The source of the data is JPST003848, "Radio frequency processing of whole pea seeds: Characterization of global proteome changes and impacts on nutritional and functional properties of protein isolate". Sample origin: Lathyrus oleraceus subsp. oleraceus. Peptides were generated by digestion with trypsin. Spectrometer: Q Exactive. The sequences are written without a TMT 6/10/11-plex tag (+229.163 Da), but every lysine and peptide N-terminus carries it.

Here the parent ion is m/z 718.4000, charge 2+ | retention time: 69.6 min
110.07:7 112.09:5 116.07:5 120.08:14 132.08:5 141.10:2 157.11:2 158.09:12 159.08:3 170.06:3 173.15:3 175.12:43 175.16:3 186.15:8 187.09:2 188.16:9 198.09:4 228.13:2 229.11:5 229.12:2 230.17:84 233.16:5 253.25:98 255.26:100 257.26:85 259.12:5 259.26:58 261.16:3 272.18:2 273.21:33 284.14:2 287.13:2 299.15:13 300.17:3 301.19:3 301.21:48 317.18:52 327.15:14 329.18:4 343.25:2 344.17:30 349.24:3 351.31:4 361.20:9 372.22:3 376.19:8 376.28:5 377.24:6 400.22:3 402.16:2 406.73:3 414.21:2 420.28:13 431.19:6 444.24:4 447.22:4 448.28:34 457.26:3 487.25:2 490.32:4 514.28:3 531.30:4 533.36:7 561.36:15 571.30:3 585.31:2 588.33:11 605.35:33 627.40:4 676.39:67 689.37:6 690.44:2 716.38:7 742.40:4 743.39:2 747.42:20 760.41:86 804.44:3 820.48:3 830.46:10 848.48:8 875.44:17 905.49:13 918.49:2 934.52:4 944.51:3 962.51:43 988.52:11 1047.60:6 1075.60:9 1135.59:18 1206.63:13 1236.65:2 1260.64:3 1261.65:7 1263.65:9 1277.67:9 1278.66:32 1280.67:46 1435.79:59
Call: AFLDATGGLWR
Probability: 0.99
Calculated monoisotopic mass: 1434.7822 Da; Explained intensity: 52%; Backbone bonds with an ion: 10 of 10; Protein match: NAD(P)H dehydrogenase (quinone) (KIW84_072770, A0A9D4VPG2); Position in protein: 92-102
Ion assignments:
m/z 112.09: imm. R-NH3
m/z 120.08: imm. F
m/z 157.11: y1-H2O
m/z 158.09: y1-NH3
m/z 175.12: y1
m/z 228.13: internal GGL
m/z 230.17: whole tag
m/z 273.21: a1
m/z 287.13: internal ATGG
m/z 301.21: b1
m/z 329.18: internal TGGL
m/z 344.17: y2-NH3
m/z 361.20: y2
m/z 376.19: internal FLD
m/z 414.21: internal GGLW
m/z 420.28: a2
m/z 447.22: internal FLDA
m/z 448.28: b2
m/z 457.26: y3-NH3
m/z 514.28: y4-NH3
m/z 531.30: y4
m/z 533.36: a3
m/z 561.36: b3
m/z 571.30: y5-NH3
m/z 588.33: y5
m/z 676.39: b4
m/z 689.37: y6
m/z 742.40: y7-H2O
m/z 743.39: y7-NH3
m/z 747.42: b5
m/z 760.41: y7
m/z 820.48: a6
m/z 830.46: b6-H2O
m/z 848.48: b6
m/z 875.44: y8
m/z 905.49: b7
m/z 934.52: a8
m/z 944.51: b8-H2O
m/z 962.51: b8
m/z 988.52: y9
m/z 1047.60: a9
m/z 1075.60: b9
m/z 1135.59: y10
m/z 1435.79: prec